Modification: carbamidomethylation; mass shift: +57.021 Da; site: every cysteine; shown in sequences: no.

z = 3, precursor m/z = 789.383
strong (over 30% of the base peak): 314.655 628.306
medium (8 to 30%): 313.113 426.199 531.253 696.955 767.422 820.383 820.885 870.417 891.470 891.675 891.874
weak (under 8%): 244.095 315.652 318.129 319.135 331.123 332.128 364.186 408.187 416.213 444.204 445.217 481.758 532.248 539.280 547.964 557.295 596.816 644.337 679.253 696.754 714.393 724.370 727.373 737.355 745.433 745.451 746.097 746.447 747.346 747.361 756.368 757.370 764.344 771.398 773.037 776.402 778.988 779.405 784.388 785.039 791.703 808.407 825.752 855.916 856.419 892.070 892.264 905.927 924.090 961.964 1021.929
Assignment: ENSILTFRFTDGEEVPPSDGR
Est. probability: 0.90
Formula: C102H156N28O37 | Calculated mass: 2365.1186 Da | Matched intensity: 54% | Cleavages seen: 8 of 20 | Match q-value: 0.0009 | From protein: photosystem I (psaB, D9IXI4) | Neutral mass: 2365.127 Da
Annotation:
244.095: b2
313.113: b3-H2O
314.655: y6++
331.123: b3
364.186: y7++
416.213: a4
426.199: b4-H2O
444.204: b4
531.253: y5
539.280: b5-H2O
557.295: b5
628.306: y6
727.373: y7
747.346: b13-NH3++
820.383: b14++
820.885: b14++ 13C
856.419: y8
961.964: y17++

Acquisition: Species sampled: Chromera velia. Sample details: extract: in-gel tryptic digest. Digestion was done with trypsin. Analysis was carried out on timsTOF SCP.